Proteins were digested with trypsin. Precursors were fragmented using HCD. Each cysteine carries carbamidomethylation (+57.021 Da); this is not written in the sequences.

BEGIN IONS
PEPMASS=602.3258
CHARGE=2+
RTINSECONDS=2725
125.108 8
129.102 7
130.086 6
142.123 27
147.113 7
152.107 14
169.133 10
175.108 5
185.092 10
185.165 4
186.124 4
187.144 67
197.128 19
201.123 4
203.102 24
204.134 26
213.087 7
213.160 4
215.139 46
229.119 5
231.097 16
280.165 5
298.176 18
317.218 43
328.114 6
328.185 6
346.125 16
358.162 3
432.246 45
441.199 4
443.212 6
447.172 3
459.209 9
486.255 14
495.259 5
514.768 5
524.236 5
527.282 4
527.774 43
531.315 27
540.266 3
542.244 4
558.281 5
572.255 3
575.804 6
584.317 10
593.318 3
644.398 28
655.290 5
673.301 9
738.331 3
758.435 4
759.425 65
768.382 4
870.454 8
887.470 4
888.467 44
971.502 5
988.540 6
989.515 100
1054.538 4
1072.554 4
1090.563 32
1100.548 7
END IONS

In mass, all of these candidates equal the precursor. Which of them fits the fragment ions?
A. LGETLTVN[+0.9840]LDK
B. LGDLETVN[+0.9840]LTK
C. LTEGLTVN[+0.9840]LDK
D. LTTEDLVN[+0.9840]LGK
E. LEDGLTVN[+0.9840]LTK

Option D: LTTEDLVN[+0.9840]LGK.

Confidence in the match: 99%
Interpreted peaks:
y1-H2O	129.102
y1-NH3	130.086
y1	147.113
internal TT-CO	175.108
internal TT-H2O	185.092
internal LV-CO	185.165
y2-H2O	186.124
a2	187.144
b2-H2O	197.128
internal DL-CO	201.123
internal TT	203.102
y2	204.134
internal TE-H2O	213.087
internal LV	213.160
b2	215.139
internal DL	229.119
internal TE	231.097
b3-H2O	298.176
y3	317.218
internal TED-H2O	328.114
internal DLV	328.185
internal TED	346.125
internal EDL	358.162
y4	432.246
internal DLVN[+0.9840]	443.212
internal TTED	447.172
internal TEDL	459.209
y9-H2O++	486.255
y9++	495.259
y5	531.315
b5-H2O	542.244
precursor-H2O++	593.318
y6	644.398
y7	759.425
y8-H2O	870.454
y8	888.467
y9-H2O	971.502
y9	989.515
y10-H2O	1072.554
y10	1090.563